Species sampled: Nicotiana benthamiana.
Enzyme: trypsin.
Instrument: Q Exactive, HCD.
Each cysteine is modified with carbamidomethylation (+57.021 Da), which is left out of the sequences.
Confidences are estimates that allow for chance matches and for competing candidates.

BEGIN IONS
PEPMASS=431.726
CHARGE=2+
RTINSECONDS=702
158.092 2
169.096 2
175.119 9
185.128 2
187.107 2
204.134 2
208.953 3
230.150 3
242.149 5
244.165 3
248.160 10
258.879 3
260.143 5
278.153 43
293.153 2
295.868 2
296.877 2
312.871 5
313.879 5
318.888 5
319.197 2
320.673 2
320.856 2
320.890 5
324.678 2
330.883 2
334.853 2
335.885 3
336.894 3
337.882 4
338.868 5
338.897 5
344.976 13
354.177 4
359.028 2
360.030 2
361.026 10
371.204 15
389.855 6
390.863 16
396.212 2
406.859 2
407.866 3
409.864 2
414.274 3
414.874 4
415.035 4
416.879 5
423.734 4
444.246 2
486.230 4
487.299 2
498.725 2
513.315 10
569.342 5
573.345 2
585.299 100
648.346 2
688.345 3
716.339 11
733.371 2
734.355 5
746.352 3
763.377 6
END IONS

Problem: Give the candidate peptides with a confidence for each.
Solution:
1. VDRVDMK 0.95

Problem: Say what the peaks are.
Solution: b5 (585.299), y2 (278.153), b3 (371.204), b6 (716.339), y6 (763.377), y2-H2O (260.143), b3-NH3 (354.177), int. DRVD (486.230), a6 (688.345), y6-NH3 (746.352), a2 (187.107), b5++ (293.153), y5 (648.346), y5++ (324.678)

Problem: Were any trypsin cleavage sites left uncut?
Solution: Missed cleavages: 1; C-terminal to R3.

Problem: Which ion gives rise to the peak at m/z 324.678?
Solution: m/z 324.678 is labelled y5++, which refers to the last 5 residues (RVDMK), charge 2+.

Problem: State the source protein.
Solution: Serine/arginine-rich splicing factor RS31-like isoform X1 (LOC104243504, A0A1U7YCM9, Nicotiana sylvestris), residues 28 to 34; it is shared, with other genes numbering 6.